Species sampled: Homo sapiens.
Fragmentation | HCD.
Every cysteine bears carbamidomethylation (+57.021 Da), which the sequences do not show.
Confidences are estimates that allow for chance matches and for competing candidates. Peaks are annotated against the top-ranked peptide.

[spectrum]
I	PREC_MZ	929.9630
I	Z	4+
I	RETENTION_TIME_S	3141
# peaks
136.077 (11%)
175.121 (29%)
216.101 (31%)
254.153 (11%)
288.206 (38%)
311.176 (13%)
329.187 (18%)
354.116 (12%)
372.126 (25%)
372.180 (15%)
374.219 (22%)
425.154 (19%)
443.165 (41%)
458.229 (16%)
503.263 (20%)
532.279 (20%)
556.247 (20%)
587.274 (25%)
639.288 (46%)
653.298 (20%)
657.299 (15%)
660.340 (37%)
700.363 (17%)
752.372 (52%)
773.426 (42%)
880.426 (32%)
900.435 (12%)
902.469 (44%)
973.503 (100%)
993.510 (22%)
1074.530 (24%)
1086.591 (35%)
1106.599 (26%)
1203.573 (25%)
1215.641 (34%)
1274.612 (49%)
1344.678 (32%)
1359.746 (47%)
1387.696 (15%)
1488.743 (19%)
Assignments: y1 +R (175.121), y3 +AQ (374.219), y4 +E (503.263), y9 (1074.530), y10 +E (1203.573), y11 +A (1274.612), y12 +I (1387.696), y13 +T (1488.743)
Likeliest peptide: (carb)-KDRAEAEMKAATELREATALTIAETNNELEAQR (confidence 0.90)
Calculated mass: 3715.8435 Da
Precursor mass error: -5.5 ppm
Matched intensity: 18%
Bonds covered: 8 of 32
Source protein: Tektin-2 (TEKT2, Q9UIF3)
Species: Homo sapiens